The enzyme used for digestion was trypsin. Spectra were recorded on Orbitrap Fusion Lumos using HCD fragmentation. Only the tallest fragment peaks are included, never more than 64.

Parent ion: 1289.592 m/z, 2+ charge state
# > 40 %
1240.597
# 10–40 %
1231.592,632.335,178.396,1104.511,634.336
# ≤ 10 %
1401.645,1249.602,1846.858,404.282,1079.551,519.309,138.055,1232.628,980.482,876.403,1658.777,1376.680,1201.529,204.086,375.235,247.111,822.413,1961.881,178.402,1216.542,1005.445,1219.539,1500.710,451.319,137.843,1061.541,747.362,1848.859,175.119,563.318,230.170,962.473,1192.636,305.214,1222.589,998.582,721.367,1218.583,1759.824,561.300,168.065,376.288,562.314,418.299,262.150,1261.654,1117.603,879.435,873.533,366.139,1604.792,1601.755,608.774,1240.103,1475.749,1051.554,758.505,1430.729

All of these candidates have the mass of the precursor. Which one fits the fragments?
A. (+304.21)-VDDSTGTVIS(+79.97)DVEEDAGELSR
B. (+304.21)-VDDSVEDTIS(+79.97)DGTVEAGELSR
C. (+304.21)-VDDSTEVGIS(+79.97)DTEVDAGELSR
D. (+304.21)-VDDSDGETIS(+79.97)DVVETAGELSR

Which one? A, (+304.21)-VDDSTGTVIS(+79.97)DVEEDAGELSR.

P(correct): 0.99
Ion assignments:
1240.597  precursor-H3PO4++
632.335  y6
1104.511  y10
634.336  b3
1401.645  y13-H3PO4
1846.858  y18-H3PO4
404.282  b1
1079.551  b8
519.309  b2
980.482  b7
876.403  y8
1658.777  y16-H3PO4
1376.680  b11-H3PO4
1201.529  y11-H2O
375.235  y3
822.413  b5
1961.881  y19-H3PO4
1005.445  y9
1219.539  y11
1500.710  y14-H3PO4
1061.541  b8-H2O
747.362  y7
1848.859  b15-H3PO4
175.119  y1
962.473  b7-H2O
1192.636  b9
305.214  cleaved tag
721.367  b4
1759.824  y17-H3PO4
561.300  y5
376.288  a1
262.150  y2
1261.654  b10-H3PO4
879.435  b6
1604.792  b13-H3PO4
1601.755  y15-H3PO4
1475.749  b12-H3PO4
1051.554  a8